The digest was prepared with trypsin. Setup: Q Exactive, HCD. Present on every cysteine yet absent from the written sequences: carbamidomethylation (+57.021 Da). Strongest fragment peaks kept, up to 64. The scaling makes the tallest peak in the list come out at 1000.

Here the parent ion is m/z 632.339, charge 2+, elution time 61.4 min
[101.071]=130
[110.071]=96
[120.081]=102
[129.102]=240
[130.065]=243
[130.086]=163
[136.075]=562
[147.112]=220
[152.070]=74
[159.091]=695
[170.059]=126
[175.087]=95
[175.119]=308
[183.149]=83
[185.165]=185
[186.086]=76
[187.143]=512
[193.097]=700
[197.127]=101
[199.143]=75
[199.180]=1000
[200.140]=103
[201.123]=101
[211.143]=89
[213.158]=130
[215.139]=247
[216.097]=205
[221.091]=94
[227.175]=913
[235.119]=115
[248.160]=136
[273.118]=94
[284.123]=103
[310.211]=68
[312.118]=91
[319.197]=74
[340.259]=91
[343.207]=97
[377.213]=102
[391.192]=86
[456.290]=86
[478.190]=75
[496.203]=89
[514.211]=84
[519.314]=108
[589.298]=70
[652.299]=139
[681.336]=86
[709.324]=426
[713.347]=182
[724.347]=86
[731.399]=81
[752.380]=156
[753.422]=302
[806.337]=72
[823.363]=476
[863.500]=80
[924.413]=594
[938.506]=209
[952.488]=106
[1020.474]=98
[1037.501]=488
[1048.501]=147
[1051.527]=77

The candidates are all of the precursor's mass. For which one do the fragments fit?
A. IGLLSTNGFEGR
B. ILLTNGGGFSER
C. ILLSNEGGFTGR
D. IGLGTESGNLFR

Choice B, ILLTNGGGFSER. b and y ions with a match: 1 for A, 9 for B, 5 for C and 1 for D.

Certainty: 0.99
Assignments:
* 199.180 = a2
* 227.175 = b2
* 924.413 = y9
* 1037.501 = y10
* 823.363 = y8
* 709.324 = y7
* 175.119 = y1
* 652.299 = y6
* 120.081 = imm F
* 1020.474 = y10-NH3
* 273.118 = int(TNG)
* 340.259 = b3
* 391.192 = y3
* 806.337 = y8-NH3